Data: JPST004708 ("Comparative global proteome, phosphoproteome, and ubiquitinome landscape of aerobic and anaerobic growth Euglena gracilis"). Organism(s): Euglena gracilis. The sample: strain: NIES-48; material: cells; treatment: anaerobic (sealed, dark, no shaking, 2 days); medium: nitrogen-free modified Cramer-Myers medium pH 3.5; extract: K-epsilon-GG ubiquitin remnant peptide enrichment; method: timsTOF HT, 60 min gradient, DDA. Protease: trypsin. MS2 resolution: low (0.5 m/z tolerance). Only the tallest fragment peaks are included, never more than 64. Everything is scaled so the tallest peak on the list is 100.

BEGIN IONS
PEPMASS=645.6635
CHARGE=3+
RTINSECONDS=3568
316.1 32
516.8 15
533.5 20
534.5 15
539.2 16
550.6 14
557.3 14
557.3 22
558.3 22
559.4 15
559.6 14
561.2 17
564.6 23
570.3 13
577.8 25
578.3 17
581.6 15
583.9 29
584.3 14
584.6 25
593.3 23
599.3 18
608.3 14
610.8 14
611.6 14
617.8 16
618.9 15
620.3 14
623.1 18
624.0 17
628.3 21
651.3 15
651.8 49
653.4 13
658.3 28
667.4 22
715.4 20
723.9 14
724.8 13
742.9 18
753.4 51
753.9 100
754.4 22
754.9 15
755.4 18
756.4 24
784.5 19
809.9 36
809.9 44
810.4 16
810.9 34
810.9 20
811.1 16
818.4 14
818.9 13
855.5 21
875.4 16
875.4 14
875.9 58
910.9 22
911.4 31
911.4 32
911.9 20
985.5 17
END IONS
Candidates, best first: {"LAMIGM(+15.99)FGLEVQSHVTGK as its M+1 isotope": "45%", "LAMNGM(+15.99)FGLEVQSHVTGK": "45%"}
Measured neutral mass: 1933.969 Da (M+1 peak)
Matched peaks under the best match: 628.3 -> y_6; 756.4 -> y_7; 855.5 -> y_8; 577.8 -> y_11++; 651.8 -> y_12++; 753.9 -> y_14++; 809.9 -> y_15++; 875.9 -> y_16++; 911.4 -> y_17++; 316.1 -> b_3